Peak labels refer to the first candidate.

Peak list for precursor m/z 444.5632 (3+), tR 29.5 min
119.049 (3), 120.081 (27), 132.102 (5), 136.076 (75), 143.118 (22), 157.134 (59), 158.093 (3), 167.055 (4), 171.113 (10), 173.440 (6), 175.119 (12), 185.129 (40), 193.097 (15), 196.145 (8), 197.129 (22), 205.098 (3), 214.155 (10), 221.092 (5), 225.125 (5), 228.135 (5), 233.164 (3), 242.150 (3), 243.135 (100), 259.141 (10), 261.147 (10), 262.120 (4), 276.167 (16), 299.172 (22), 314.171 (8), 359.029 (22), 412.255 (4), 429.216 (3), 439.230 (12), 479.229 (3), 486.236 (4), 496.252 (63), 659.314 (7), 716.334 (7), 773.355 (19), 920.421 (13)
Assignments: 175.119 is y1 +R, 276.167 is y2 +T, 439.230 is y3 +Y, 496.252 is y4 +G, 659.314 is y5 +Y, 716.334 is y6 +G, 773.355 is y7 +G, 920.421 is y8 +F, 171.113 is b2 +AV, 299.172 is b3 +Q, 412.255 is b4 +I, 158.093 is y1-NH3, 259.141 is y2-NH3, 479.229 is y4-NH3, 143.118 is a2, 193.097 is internal GY-CO, 205.098 is internal FG, 214.155 is internal QI-CO, 221.092 is internal GY, 228.135 is internal VQ, 242.150 is internal QI, 262.120 is internal FGG, 120.081 is immonium F, 136.076 is immonium Y
Proposed peptide: AVQIFGGYGYTR
Confidence: 99%
Formula: C62H90N16O17 | Monoisotopic mass: 1330.6670 Da | Precursor mass error: +0.6 ppm | Matched intensity: 55% | Backbone bonds with an ion: 10 of 11 | Protein: Acyl-CoA dehydrogenase, C-terminal domain protein (bcd2, D5RDU9) | Organism: Fusobacterium nucleatum | Observed mass: 1330.668 Da | Residues the ladder does not order: A1-V2

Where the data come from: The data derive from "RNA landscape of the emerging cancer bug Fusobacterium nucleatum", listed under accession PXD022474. Taxon: Fusobacterium nucleatum subsp. nucleatum ATCC 23726. Sample details: strain: ATCC 23726. Proteins were proteolysed with trypsin. Measured on Orbitrap Fusion (HCD).